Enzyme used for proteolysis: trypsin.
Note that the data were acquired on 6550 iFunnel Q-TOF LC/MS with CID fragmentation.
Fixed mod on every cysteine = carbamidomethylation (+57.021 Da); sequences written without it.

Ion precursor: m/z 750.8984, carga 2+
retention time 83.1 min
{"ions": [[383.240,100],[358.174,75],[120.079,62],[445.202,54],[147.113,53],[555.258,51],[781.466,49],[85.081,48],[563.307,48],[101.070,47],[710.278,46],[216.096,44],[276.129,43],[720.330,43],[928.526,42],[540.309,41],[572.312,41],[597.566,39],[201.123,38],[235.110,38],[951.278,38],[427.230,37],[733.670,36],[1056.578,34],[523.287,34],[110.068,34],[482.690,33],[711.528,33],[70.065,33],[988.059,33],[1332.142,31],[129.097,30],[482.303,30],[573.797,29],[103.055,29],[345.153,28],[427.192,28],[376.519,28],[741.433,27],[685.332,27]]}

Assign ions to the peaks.
y1 = 147.113 | y3 = 383.240 | y4 = 482.303 | y7 = 781.466 | y8 = 928.526 | y9 = 1056.578 | y10(2+) = 572.312 | b3 = 358.174 | b4 = 445.202 | b6 = 720.330 | y10-H2O(2+) = 563.307 | b4-H2O = 427.192 | b5-H2O = 555.258 | internal-SQ = 216.096 | imm. Q = 101.070 | imm. F = 120.079

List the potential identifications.
* (pyro)-QVFSQFGELVHVK, almost certain, 99%

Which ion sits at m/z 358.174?
m/z 358.174 = b3; the first 3 residues (QVF), charge 1+.

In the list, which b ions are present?
b3, b4 and b6.

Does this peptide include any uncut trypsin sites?
Missed cleavages: none.